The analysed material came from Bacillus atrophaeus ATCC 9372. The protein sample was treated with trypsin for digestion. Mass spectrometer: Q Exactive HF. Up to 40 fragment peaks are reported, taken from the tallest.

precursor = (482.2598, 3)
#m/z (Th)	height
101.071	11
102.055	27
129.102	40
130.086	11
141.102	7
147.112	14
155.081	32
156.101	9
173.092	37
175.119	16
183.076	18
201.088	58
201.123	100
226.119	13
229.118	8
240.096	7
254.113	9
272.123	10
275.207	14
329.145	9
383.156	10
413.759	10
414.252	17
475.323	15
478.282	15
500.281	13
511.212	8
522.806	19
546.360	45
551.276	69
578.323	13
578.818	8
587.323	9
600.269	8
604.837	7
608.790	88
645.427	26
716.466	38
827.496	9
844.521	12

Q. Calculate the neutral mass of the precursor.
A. Evaluating 3 × (m/z − 1.00728) gives 1443.758 Da.

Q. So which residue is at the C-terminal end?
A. Lysine, i.e. K.

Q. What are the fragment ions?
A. internal SI = 201.123, b2 = 201.088, y5 = 546.360, y1-H2O = 129.102, y7 = 716.466, a2 = 173.092, a1 = 102.055, y6 = 645.427, y10²⁺ = 522.806, b2-H2O = 183.076, y8-NH3²⁺ = 414.252, y9-H2O²⁺ = 478.282, y4 = 475.323, y1 = 147.112, y2 = 275.207, y11-H2O²⁺ = 578.323, y8 = 844.521, y1-NH3 = 130.086, immonium Q = 101.071, b4-H2O = 383.156, b3 = 272.123, y8-H2O²⁺ = 413.759, b3-H2O = 254.113, internal AEQ = 329.145, y11²⁺ = 587.323, y8-NH3 = 827.496, y11-NH3²⁺ = 578.818

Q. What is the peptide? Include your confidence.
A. EAAEAEQAVASIKK
Confidence: 99%
Also possible: -

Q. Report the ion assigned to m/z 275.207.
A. m/z 275.207: y2, the last 2 residues (KK), charge 1+.

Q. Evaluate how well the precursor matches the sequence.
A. Compared with the calculated m/z (482.2596), the error amounts to +0.4 ppm.